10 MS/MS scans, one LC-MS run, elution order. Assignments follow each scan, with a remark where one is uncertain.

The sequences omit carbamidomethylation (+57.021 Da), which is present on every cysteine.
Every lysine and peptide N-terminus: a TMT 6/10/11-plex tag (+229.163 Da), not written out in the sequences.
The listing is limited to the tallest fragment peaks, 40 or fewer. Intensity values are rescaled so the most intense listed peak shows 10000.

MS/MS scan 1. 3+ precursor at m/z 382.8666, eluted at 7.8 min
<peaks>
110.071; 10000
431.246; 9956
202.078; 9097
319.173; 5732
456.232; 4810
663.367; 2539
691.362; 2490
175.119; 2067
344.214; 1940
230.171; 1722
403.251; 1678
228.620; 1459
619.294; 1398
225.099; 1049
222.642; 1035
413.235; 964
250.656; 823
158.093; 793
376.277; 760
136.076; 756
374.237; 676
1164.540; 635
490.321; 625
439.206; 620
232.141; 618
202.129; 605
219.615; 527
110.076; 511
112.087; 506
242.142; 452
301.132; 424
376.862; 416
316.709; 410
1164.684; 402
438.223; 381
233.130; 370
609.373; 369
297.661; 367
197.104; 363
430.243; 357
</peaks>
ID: NSPYHSGR, very strong
Molecular formula: C46[13C]4H76N15[15N]O15
Precursor mass error: -0.1 ppm
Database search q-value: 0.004
Observed mass: 1145.578 Da
Marked peaks: 110.07 = Imm-H, 112.09 = Imm-R-NH3, 136.08 = Imm-Y, 158.09 = y(1)-NH3, 175.12 = y(1), 197.10 = HS-CO internal, 219.62 = y(4)-H2O++, 225.10 = HS internal, 228.62 = y(4)++, 230.17 = whole tag, 232.14 = y(2), 301.13 = YH internal, 319.17 = y(3), 344.21 = b(1), 376.86 = parent-H2O+++, 403.25 = a(2), 413.24 = b(2)-H2O, 431.25 = b(2), 438.22 = y(4)-H2O, 439.21 = y(4)-NH3, 456.23 = y(4), 619.29 = y(5), 663.37 = a(4), 691.36 = b(4)

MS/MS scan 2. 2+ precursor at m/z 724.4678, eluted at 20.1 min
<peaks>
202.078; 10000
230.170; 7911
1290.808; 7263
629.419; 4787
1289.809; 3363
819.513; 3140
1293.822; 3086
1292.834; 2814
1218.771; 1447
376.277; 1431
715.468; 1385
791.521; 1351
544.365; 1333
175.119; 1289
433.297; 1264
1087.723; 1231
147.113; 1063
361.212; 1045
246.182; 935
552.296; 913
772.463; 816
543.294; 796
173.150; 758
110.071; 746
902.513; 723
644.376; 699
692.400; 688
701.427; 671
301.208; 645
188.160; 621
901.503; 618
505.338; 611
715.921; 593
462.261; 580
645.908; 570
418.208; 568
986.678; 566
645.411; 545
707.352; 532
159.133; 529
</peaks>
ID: MTKPVGK, moderate
Observed mass: 1446.921 Da
Marked peaks: 230.17 = whole tag, 361.21 = b(1), 376.28 = y(1), 433.30 = y(2), 462.26 = b(2), 544.37 = y(6)++, 629.42 = y(4), 715.47 = parent-H2O++, 791.52 = a(3), 819.51 = b(3), 986.68 = y(5), 1087.72 = y(6)

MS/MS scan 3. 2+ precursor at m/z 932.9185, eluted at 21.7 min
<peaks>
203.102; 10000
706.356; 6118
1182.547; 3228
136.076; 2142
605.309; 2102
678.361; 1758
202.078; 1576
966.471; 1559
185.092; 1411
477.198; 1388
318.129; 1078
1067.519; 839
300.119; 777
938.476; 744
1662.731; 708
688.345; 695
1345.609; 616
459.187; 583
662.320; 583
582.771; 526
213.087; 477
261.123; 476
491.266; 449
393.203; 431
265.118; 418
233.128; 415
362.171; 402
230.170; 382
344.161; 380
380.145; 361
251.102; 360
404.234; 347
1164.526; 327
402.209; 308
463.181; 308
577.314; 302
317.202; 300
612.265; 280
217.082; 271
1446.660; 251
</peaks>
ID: no confident match
Observed mass: 1863.822 Da

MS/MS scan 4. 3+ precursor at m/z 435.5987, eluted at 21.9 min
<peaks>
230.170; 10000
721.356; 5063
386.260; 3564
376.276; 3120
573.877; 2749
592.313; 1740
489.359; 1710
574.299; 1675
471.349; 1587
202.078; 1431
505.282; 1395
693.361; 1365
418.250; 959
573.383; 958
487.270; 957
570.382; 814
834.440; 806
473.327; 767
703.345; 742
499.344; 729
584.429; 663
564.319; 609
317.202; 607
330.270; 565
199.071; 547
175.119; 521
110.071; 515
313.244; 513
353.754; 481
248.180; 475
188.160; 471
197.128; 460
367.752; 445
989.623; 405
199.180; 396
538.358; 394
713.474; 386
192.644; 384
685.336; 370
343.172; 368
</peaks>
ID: not identified
Observed mass: 1303.774 Da

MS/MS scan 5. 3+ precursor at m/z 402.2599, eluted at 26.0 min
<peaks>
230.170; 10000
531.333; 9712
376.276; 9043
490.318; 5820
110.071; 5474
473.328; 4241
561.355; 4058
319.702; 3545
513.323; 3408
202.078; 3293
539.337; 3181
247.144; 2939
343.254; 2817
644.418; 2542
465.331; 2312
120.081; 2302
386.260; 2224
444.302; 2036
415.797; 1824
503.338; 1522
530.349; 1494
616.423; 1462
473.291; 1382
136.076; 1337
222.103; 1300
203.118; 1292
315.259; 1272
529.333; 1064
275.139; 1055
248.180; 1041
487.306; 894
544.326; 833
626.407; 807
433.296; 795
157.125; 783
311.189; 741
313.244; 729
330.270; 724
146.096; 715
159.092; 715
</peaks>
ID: LTSIANK, strong
Molecular formula: C48[13C]8H99N11[15N]2O15
Precursor mass error: -1.2 ppm
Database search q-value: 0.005
Observed mass: 1203.758 Da
Marked peaks: 230.17 = whole tag, 315.26 = a(1), 343.25 = b(1), 376.28 = y(1), 444.30 = b(2), 473.29 = y(2)-NH3, 490.32 = y(2), 503.34 = a(3), 513.32 = b(3)-H2O, 531.33 = b(3), 544.33 = y(3)-NH3, 561.36 = y(3), 616.42 = a(4), 626.41 = b(4)-H2O, 644.42 = b(4)

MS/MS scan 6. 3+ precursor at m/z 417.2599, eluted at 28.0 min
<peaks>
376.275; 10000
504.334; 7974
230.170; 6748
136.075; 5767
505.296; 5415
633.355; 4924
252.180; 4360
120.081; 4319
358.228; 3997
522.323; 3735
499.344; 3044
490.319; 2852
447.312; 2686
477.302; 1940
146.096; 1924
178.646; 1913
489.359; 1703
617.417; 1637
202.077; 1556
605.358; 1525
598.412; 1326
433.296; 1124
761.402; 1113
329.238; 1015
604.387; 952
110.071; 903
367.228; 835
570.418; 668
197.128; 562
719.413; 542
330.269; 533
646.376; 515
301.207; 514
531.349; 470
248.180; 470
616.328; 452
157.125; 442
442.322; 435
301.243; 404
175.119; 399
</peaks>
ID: AGFQLGAK, very strong
Molecular formula: C52[13C]8H98N12[15N]2O14
Precursor mass error: -1.4 ppm
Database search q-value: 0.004
Observed mass: 1248.758 Da
Marked peaks: 120.08 = Imm-F, 230.17 = whole tag, 301.21 = b(1), 358.23 = b(2), 376.28 = y(1), 447.31 = y(2), 477.30 = a(3), 504.33 = y(3), 505.30 = b(3), 605.36 = a(4), 616.33 = b(4)-NH3, 617.42 = y(4), 633.36 = b(4)

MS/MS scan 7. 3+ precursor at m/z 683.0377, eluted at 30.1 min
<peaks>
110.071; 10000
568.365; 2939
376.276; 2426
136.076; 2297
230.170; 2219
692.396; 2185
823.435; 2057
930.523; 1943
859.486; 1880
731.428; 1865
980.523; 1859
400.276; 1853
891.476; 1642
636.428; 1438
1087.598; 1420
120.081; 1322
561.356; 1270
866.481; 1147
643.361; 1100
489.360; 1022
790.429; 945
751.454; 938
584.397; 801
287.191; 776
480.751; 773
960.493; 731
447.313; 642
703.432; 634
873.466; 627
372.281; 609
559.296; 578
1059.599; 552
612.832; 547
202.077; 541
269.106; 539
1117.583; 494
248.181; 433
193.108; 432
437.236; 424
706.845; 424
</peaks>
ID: GPASTFTPVHMMNAK, strong
Molecular formula: C85[13C]8H149N21[15N]2O24S2
Precursor mass error: +5.7 ppm
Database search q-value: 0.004
Observed mass: 2046.091 Da
Marked peaks: 110.07 = Imm-H, 120.08 = Imm-F, 230.17 = whole tag, 269.11 = HM internal, 287.19 = b(1), 376.28 = y(1), 447.31 = y(2), 480.75 = y(6)++, 561.36 = y(3), 612.83 = b(10)++, 643.36 = b(5), 692.40 = y(4), 790.43 = b(6), 823.44 = y(5), 873.47 = b(7)-H2O, 891.48 = b(7), 960.49 = y(6), 1059.60 = a(9), 1087.60 = b(9)

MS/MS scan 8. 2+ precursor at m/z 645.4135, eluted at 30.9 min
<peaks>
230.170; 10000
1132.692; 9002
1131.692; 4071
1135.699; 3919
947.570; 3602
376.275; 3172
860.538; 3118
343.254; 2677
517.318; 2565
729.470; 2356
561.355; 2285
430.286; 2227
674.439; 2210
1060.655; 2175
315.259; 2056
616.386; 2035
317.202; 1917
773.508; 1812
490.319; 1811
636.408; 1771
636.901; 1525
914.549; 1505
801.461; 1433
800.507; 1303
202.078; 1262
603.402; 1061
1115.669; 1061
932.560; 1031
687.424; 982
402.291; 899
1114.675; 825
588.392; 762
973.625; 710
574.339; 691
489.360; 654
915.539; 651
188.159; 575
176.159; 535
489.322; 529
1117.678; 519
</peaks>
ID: SISGLNLK, strong
Molecular formula: C52[13C]8H106N12[15N]2O16
Precursor mass error: +0.3 ppm
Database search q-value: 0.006
Observed mass: 1288.812 Da
Marked peaks: 230.17 = whole tag, 317.20 = b(1), 376.28 = y(1), 402.29 = a(2), 430.29 = b(2), 489.32 = a(3), 489.36 = y(2), 517.32 = b(3), 574.34 = b(4), 603.40 = y(3), 636.41 = parent-H2O++, 636.90 = parent-NH3++, 687.42 = b(5), 773.51 = y(5), 801.46 = b(6), 860.54 = y(6), 914.55 = b(7), 973.63 = y(7)

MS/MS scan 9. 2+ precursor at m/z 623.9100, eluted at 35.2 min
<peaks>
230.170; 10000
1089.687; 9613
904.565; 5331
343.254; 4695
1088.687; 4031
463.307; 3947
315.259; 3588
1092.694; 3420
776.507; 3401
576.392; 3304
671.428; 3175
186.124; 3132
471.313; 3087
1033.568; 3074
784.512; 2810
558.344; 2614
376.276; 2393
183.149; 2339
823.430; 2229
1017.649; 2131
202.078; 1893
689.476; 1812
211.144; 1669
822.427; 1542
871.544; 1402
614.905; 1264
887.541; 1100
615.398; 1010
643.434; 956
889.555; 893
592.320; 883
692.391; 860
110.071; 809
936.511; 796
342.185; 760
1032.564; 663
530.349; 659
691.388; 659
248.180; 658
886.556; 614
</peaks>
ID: IQSLLSK, strong
Molecular formula: C51[13C]8H105N11[15N]2O15
Precursor mass error: -0.6 ppm
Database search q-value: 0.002
Observed mass: 1245.805 Da
Marked peaks: 230.17 = whole tag, 315.26 = a(1), 343.25 = b(1), 376.28 = y(1), 463.31 = y(2), 471.31 = b(2), 530.35 = a(3), 558.34 = b(3), 576.39 = y(3), 614.91 = parent-H2O++, 615.40 = parent-NH3++, 643.43 = a(4), 671.43 = b(4), 689.48 = y(4), 776.51 = y(5), 784.51 = b(5), 871.54 = b(6), 886.56 = y(6)-H2O, 887.54 = y(6)-NH3, 904.57 = y(6)

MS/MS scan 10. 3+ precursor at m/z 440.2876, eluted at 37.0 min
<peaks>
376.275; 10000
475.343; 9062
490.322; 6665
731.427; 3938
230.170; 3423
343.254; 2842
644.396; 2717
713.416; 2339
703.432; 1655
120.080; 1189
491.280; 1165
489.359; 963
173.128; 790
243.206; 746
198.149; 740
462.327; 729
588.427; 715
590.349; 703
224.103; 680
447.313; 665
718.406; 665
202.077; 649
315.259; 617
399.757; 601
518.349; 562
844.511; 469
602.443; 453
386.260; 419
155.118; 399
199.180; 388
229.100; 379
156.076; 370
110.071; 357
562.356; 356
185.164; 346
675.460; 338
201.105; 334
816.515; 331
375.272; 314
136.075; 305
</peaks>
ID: LFPGSIVK, strong
Molecular formula: C58[13C]8H109N11[15N]2O14
Precursor mass error: -1.2 ppm
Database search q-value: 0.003
Observed mass: 1317.841 Da
Marked peaks: 120.08 = Imm-F, 230.17 = whole tag, 315.26 = a(1), 343.25 = b(1), 376.28 = y(1), 462.33 = a(2), 475.34 = y(2), 490.32 = b(2), 588.43 = y(3), 644.40 = b(4), 675.46 = y(4), 703.43 = a(5), 713.42 = b(5)-H2O, 731.43 = b(5), 816.52 = a(6), 844.51 = b(6)

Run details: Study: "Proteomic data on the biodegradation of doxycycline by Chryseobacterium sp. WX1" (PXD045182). Organism(s): Chryseobacterium sp. P567. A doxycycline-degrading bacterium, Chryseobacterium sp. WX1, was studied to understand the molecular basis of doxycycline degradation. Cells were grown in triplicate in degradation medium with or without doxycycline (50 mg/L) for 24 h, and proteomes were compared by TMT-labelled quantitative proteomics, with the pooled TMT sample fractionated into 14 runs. Cells lysed in 8 M urea/1% SDS with sonication, BCA quantified, reduced, alkylated, digested; peptides TMT-labelled, pooled, fractionated by high-pH C18 UPLC; fractions analysed on Orbitrap Exploris 480. Conditions of this sample: strain: WX1; material: cells; time: 24 h; medium: doxycycline degradation medium. Protease used: trypsin. The measurements used Orbitrap Exploris 480 as the mass spectrometer and HCD for fragmentation.